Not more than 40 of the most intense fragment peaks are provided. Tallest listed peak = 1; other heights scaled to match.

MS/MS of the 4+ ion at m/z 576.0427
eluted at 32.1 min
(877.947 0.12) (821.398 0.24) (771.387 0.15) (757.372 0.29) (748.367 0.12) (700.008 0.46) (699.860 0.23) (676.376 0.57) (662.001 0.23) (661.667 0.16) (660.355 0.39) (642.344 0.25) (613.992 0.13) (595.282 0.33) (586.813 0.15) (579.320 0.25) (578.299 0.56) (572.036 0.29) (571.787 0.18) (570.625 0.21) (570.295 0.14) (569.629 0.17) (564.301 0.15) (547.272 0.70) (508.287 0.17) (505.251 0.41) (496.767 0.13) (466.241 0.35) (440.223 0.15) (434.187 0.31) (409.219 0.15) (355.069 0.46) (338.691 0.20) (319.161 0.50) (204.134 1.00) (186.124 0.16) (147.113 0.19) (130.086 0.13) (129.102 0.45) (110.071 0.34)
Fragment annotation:
y1: 147.11
y2: 204.13
y3: 319.16
y4: 434.19
y5: 547.27
y6: 660.36
y14^3: 569.63
b4: 466.24
b5: 595.28
b7^2: 440.22
b8^2: 496.77
b9^2: 578.30
b10^2: 642.34
b11^2: 699.86
b12^2: 757.37
b12^3: 505.25
b13^2: 821.40
b14^2: 877.95
b16^3: 661.67
b17^3: 700.01
y1-H2O: 129.10
y1-NH3: 130.09
y2-H2O: 186.12
y7-NH3: 771.39
b12-H2O^2: 748.37
precursor-NH3^4: 571.79
precursor-NH3^4 iso1: 572.04
b16^3 iso1: 662.00
Potential peptides: {"RPPDEQRLYKDDQLLDDGK": 0.99}
Mods: none; Elemental formula: C98H157N29O35; Precursor mass error: +0.9 ppm; Explained intensity: 75%; Backbone bonds with an ion: 14 of 18; Protein match: Elongin-B (ELOB, Q15370); Protein's organism: Homo sapiens

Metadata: This sample is of Homo sapiens origin. The digest was prepared with trypsin. Spectra were acquired by HCD fragmentation.